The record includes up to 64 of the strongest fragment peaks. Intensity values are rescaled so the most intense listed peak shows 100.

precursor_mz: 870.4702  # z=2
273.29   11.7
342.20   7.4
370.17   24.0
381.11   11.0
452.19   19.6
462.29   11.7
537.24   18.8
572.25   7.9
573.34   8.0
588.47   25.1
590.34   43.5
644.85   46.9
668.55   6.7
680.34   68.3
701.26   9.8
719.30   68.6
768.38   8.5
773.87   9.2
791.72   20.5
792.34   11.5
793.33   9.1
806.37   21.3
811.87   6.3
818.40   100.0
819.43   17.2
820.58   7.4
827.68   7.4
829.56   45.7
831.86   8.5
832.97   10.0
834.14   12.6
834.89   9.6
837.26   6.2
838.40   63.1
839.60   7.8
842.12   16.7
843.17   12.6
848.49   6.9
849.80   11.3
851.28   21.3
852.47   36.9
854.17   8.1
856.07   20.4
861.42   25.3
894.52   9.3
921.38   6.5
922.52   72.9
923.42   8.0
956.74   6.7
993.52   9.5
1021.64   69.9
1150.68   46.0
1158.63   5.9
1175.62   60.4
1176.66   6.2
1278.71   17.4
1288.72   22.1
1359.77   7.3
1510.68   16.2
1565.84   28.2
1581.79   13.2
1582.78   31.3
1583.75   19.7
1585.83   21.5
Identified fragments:
- 462.29: y4
- 590.34: y5
- 719.30: y6
- 818.40: y7
- 1175.62: y8
- 588.47: y8^2
- 1288.72: y9
- 644.85: y9^2
- 1359.77: y10
- 680.34: y10^2
- 381.11: b1
- 452.19: b2
- 922.52: b4
- 1021.64: b5
- 1150.68: b6
- 1278.71: b7
- 1565.84: b10
- 572.25: y5-H2O
- 573.34: y5-NH3
- 701.26: y6-H2O
- 1158.63: y8-NH3
- 537.24: a3
- 894.52: a4
- 861.42: precursor-H2O^2
- 819.43: y7 isotope
- 923.42: b4 isotope
- 1176.66: y8 isotope
Call: [+229.1629]-C[+47.9847]AIK[+229.1629]VEQSAER
Probability correct: 0.90
Competing matches: none close
Molecular formula: C66[13C]8H128N18[15N]2O25S
Mass error: -1.8 ppm
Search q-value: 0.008
Measured neutral mass: 1738.926 Da
Order taken from the database: S8-E10

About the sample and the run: Material from Homo sapiens was analysed. Sample details: fraction: 18. Enzyme: trypsin. MS2 spectra: CID, acquired on Orbitrap Fusion Lumos. Fragment tolerance: 0.5 m/z.